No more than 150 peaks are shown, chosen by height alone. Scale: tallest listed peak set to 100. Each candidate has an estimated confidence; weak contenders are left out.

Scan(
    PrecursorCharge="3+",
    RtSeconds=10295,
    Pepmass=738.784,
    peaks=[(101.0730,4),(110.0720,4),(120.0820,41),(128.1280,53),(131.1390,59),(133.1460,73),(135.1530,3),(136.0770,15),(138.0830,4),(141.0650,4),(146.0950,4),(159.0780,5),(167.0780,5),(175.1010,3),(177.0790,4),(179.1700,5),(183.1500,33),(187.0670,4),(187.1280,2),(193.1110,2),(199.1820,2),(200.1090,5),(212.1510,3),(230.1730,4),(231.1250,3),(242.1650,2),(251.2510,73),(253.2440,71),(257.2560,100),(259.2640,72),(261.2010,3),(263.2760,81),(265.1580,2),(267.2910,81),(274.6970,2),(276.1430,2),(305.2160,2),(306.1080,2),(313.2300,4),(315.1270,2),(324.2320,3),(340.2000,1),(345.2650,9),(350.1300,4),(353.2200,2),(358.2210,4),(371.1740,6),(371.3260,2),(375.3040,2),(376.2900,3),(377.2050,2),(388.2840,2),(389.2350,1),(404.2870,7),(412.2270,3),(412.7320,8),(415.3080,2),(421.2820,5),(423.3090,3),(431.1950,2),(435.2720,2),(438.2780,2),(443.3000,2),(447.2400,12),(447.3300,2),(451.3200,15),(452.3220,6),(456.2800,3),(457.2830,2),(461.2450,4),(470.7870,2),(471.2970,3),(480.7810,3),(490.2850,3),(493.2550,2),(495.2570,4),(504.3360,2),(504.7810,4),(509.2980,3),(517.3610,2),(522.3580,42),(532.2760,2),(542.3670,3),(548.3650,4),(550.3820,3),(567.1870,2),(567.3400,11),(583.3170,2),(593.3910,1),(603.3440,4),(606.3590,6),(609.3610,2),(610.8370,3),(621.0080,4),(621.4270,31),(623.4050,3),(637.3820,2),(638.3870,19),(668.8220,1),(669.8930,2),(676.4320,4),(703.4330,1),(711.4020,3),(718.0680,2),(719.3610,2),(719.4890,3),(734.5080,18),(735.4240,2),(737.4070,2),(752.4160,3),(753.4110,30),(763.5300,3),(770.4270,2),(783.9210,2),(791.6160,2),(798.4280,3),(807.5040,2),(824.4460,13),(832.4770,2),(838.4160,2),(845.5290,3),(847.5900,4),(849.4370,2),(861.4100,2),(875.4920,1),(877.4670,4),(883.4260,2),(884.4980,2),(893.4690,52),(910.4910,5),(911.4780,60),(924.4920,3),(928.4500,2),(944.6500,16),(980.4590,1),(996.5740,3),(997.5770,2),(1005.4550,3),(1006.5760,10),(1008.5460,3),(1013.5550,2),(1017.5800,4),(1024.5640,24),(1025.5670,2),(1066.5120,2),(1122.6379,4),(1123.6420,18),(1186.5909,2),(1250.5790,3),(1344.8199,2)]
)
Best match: [+304.2071]-VYADASLVFPLLVAK[+304.2071]
Estimated probability: 0.99
Modified residues: a TMTpro tag on the N-terminus and a TMTpro tag on K15 | Share of listed intensity explained: 42% | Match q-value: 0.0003 | Source protein: Deoxyhypusine synthase (Dhps, G3HCV7) | Position in protein: 339-353 | Order taken from the database: none
Peak identities: immonium F (120.0820); tag reporter (128.1280); tag reporter (131.1390); tag reporter (133.1460); tag reporter (135.1530); immonium Y (136.0770); intact tag (305.2160); a_1 (376.2900); b_1 (404.2870); y_1 (451.3200); y_1 isotope (452.3220); internal LVFP (457.2830); internal FPLL (471.2970); y_2 (522.3580); b_2 (567.3400); y_3 (621.4270); b_3 (638.3870); y_4 (734.5080); b_4 (753.4110); b_5 (824.4460); y_5 (847.5900); b_6-H2O (893.4690); b_6 (911.4780); y_6 (944.6500); a_7 (996.5740); a_7 isotope (997.5770); b_7 (1024.5640); b_7 isotope (1025.5670); b_8 (1123.6420)

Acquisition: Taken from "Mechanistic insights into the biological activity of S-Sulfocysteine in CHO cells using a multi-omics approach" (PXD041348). The sample is from Cricetulus griseus. Recorded for this sample: run type: fraction series; strain: CHO-K1 GS; material: cells; extract: tryptic peptides, high pH reversed-phase fraction; fraction: fraction 1. The protease here was trypsin. For these measurements the instrument was timsTOF Pro.